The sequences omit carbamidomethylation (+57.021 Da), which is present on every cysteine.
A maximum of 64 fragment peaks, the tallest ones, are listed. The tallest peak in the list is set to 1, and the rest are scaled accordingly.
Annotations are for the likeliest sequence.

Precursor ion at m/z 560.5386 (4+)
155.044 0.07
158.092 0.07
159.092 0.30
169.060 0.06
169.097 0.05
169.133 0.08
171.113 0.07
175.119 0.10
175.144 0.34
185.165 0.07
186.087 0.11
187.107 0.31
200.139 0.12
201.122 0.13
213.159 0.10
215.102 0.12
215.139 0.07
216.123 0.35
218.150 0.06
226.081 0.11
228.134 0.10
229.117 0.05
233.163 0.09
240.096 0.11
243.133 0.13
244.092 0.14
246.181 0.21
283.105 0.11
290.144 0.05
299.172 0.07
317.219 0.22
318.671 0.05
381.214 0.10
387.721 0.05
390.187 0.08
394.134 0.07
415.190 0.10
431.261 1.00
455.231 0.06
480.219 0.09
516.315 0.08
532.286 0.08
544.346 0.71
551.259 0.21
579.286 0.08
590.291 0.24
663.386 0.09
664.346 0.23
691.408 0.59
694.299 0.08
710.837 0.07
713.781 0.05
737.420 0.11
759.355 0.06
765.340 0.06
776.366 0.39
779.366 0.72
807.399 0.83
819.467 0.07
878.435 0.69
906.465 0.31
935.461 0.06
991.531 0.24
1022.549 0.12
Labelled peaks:
| m/z | ion |
|---|---|
| 218.150 | y2 |
| 516.315 | y5 |
| 663.386 | y6 |
| 171.113 | b2 |
| 551.259 | b5 |
| 664.346 | b6 |
| 779.366 | b7 |
| 390.187 | b7++ |
| 878.435 | b8 |
| 991.531 | b9 |
| 200.139 | y2-H2O |
| 201.122 | y2-NH3 |
| 299.172 | int INA |
| 480.219 | int HNID |
Proposed peptide: LGEHNIDVLE[Methyl]GNE[Methyl]QFINAAK
P(correct): 0.35
Competing matches: none close
Neutral mass: 2238.125 Da

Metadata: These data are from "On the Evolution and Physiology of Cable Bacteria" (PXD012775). Derived from Candidatus Electronema. Metaproteomics of freshwater sediment enriched in the cable bacterium Candidatus Electronema sp. GS, used to support genome-based models of sulfide oxidation, carbon fixation and long-distance electron transport. Lysate aliquots were solubilized in water or 20–100% formic acid to depolymerize resistant proteins before label-free proteomics. Peptides were produced with trypsin as the protease. Instrument | Q Exactive. Peaks come from MaxQuant's processed lists, in which most multiply charged fragments are given as 1+.